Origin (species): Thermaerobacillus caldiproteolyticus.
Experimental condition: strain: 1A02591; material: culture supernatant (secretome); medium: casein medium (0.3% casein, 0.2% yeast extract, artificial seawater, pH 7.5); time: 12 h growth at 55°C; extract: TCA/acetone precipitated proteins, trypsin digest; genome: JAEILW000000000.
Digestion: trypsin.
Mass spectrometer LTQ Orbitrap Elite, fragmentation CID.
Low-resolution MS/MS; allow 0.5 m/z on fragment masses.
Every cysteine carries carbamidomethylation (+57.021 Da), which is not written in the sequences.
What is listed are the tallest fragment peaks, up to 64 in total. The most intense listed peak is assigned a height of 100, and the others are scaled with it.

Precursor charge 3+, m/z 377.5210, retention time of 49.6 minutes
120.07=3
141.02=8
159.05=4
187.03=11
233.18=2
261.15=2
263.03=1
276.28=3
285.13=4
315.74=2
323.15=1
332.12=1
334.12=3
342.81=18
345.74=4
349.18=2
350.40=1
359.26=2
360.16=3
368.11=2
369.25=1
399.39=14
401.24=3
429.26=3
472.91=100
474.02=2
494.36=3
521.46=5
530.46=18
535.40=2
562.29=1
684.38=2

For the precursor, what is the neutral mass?
The m/z less the proton mass (1.00728), all multiplied by 3, is 1129.541 Da.

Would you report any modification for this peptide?
No, none.

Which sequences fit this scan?
ADFLDEHGVK
Probability: 99%

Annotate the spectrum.
342.81 [y6^2] | 399.39 [y7^2] | 472.91 [y8^2] | 530.46 [y9^2] | 187.03 [b2] | 334.12 [b3] | 276.28 [y5-H2O^2] | 429.26 [b4-H2O] | 159.05 [a2] | 120.07 [imm. F]

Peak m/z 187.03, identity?
The ion b2 gives the peak at m/z 187.03; it corresponds to the first 2 residues (AD), charge 1+.

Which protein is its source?
Dihydrolipoamide acetyltransferase component of pyruvate dehydrogenase complex (HNR31_002866, A0A7W0C0S2), residues 229 to 238.

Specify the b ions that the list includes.
b2 and b3.